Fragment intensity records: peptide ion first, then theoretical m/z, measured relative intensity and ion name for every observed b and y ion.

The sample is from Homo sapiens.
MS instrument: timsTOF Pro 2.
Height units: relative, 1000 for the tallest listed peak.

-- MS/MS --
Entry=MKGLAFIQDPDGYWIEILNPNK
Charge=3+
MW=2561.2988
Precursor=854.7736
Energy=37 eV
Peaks
358.2085  403 (y3)
472.2514  521 (y4)
501.2854  622 (b5)
585.3355  639 (y5)
648.3538  219 (b6)
698.4196  193 (y6)
718.8476  622 (b13 2+)
761.4379  664 (b7)
779.8986  101 (y13 2+)
827.4622  1000 (y7)
889.4964  84 (b8)
940.5462  454 (y8)
989.4926  84 (b17 2+)
1004.5234  420 (b9)
1067.0363  168 (y18 2+)
1103.0560  118 (b19 2+)
1126.6255  286 (y9)
1216.6030  92 (b11)
1461.7373  185 (y12)
1622.7672  84 (b14)

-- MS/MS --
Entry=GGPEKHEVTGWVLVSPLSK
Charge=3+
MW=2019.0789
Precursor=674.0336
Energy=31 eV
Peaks
147.1128  219 (y1)
368.1747  551 (b7 2+)
372.2367  380 (y7 2+)
417.7089  241 (b8 2+)
444.2816  449 (y4)
468.2327  433 (b9 2+)
469.2405  326 (b5)
496.7434  508 (b10 2+)
514.8106  342 (y9 2+)
531.3137  246 (y5)
589.7831  1000 (b11 2+)
593.8452  198 (y11 2+)
606.2994  273 (b6)
630.3821  685 (y6)
639.3173  631 (b12 2+)
643.3793  208 (y12 2+)
695.8593  321 (b13 2+)
735.3420  75 (b7)
743.4662  396 (y7)
834.4105  235 (b8)
840.4776  150 (y15 2+)
842.5346  438 (y8)
935.4581  59 (b9)
937.4940  417 (b18 2+)
992.4796  118 (b10)
1028.6139  257 (y9)
1085.6354  193 (y10)
1178.5590  123 (b11)
1186.6830  123 (y11)
1277.6273  112 (b12)
1285.7515  59 (y12)
1489.7798  53 (b14)

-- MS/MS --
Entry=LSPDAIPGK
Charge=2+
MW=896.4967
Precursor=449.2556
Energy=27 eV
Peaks
301.1870  1000 (y3)
414.2711  146 (y4)
485.3082  136 (y5)
600.3351  355 (y6)
697.3879  338 (y7)
784.4199  80 (y8)

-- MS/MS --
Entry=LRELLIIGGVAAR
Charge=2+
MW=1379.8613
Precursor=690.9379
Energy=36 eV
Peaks
270.1924  403 (b2)
399.2350  375 (b3)
512.3191  389 (b4)
530.3045  319 (y6)
625.4032  653 (b5)
643.3886  1000 (y7)
738.4872  167 (b6)
756.4727  611 (y8)
869.5567  208 (y9)
965.6143  806 (b9)
982.6408  139 (y10)
1064.6826  278 (b10)
1111.6833  389 (y11)
1135.7197  139 (b11)
1206.7568  139 (b12)